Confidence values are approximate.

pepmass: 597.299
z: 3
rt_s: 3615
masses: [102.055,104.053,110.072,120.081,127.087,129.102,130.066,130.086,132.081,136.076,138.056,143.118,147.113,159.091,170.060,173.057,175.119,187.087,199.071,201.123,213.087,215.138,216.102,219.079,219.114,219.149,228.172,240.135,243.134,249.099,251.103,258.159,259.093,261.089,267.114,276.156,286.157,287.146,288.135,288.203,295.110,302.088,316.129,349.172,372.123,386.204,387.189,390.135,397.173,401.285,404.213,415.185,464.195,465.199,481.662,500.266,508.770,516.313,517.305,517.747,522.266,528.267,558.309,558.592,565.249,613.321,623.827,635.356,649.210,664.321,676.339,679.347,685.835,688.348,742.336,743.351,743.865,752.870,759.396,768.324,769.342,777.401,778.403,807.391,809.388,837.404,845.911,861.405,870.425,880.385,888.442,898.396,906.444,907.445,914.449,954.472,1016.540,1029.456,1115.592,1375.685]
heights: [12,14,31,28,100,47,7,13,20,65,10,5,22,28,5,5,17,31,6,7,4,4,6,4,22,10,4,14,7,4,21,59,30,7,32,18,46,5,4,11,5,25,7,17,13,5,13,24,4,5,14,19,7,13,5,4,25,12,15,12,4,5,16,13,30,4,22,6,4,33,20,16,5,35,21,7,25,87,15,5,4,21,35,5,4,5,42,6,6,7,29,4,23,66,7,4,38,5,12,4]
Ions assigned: y12 2+ (752.870), a2 (258.159), y1-H2O (129.102), b2 (286.157), y13 2+ (845.911), y8 (1016.540), y11 2+ (688.348), y7 (888.442), imm. W (159.091), y8 2+ (508.770), y12-H2O 2+ (743.865), internal-EEM (390.135), y1 (147.113), y10 2+ (623.827), y2 (276.156), y9 2+ (558.309), y11-H2O 2+ (679.347), y6 (759.396), y4 (517.305), y3 (404.213), imm. M (104.053), internal-EEM-H2O (372.123), y1-NH3 (130.086), y3-NH3 (387.189), y9 (1115.592), imm. E (102.055), y2-NH3 2+ (130.066), y7-H2O (870.425), y3-H2O (386.204), y13-NH3 2+ (837.404), y4-NH3 (500.266), y11 (1375.685)
Rank 1: VWEEMVKENQLQEK [99%]
PTMs: none
Formula: C78H124N20O26S
Share of listed intensity explained: 42%
Bonds covered: 12 of 13
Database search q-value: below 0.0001

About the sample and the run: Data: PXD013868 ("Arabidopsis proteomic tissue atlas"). Species: Arabidopsis thaliana. Sample conditions: strain: Columbia-0; genotype: wild type. The proteins were cleaved with trypsin. Instrument = Q Exactive HF; fragmentation = HCD.